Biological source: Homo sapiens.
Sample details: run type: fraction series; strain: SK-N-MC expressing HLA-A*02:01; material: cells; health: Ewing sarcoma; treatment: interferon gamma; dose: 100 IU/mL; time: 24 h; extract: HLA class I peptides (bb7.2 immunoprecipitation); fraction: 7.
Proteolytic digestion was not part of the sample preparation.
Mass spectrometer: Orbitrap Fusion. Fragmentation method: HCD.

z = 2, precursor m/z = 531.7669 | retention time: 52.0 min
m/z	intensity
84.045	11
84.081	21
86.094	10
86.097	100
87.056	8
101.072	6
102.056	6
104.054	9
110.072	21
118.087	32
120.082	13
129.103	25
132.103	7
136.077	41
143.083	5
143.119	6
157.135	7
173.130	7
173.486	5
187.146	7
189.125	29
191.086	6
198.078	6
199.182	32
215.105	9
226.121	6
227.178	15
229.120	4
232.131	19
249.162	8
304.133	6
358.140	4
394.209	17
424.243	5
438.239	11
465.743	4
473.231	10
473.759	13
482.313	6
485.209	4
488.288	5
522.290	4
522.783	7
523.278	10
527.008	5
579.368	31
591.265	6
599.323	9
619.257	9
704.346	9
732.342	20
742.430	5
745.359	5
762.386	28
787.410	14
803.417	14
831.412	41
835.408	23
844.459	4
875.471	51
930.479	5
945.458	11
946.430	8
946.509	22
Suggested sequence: SMDRELVNV
Match confidence: very strong, 99%
Molecular formula: C43H75N13O16S
Precursor mass error: +1.6 ppm
Share of listed intensity explained: 36%
Cleavages seen: 5 of 8
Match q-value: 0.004
What each peak is: immonium E-H2O (84.045); immonium L/I (86.097); immonium N (87.056); immonium E (102.056); immonium M (104.054); y1 (118.087); a2 (191.086); y2-NH3 (215.105); y2 (232.131); b8^2+ (473.231); a5 (591.265); b5 (619.257); a6 (704.346); b6 (732.342); a7 (803.417); b7 (831.412); y7 (844.459); b8 (945.458)